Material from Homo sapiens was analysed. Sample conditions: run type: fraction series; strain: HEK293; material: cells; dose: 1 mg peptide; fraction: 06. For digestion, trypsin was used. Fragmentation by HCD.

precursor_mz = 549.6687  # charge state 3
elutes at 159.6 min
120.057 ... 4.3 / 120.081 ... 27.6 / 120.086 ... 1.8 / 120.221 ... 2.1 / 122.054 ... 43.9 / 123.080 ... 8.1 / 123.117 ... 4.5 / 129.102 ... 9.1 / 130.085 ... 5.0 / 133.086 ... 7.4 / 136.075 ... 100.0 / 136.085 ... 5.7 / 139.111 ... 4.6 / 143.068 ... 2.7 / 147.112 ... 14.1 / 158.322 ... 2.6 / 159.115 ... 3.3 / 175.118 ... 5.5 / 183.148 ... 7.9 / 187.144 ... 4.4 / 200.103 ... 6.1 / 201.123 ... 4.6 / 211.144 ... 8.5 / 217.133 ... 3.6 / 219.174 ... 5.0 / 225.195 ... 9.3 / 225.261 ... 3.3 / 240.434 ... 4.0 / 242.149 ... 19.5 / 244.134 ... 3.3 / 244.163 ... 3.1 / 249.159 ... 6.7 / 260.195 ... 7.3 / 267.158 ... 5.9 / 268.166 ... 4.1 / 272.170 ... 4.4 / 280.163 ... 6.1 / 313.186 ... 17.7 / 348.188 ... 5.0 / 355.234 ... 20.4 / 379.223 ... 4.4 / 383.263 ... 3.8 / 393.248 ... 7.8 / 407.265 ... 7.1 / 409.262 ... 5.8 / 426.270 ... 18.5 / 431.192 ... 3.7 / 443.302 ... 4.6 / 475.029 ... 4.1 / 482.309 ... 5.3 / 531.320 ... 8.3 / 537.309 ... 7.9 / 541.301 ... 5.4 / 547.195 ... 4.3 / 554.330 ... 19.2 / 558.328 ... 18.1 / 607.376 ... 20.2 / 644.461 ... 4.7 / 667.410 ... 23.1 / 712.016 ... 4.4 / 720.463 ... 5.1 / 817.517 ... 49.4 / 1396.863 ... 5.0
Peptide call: LQIAQLYPISIFIK [strong, 90%]
Molecular formula: C81H131N17O19
Explained intensity: 64%
Bond coverage: 11 of 13
From protein: Disks large homolog 1 (DLG1, Q12959)
Stretches of unproven order: L1-Q2, S10-I11
Peak identities: y1 at 147.112; y2 at 260.195; y3 at 407.265; y5 at 607.376; y6 at 720.463; y7 at 817.517; y7^2+ at 409.262; b2 at 242.149; b3 at 355.234; b4 at 426.270; b5 at 554.330; b6 at 667.410; y1-18 at 129.102; y1-17 at 130.085; internal PI-28 at 183.148; internal AQ at 200.103; internal IS at 201.123; internal PI at 211.144; internal QIA at 313.186; internal SIF at 348.188; internal PISIF at 558.328; Imm-F at 120.081; Imm-Y at 136.075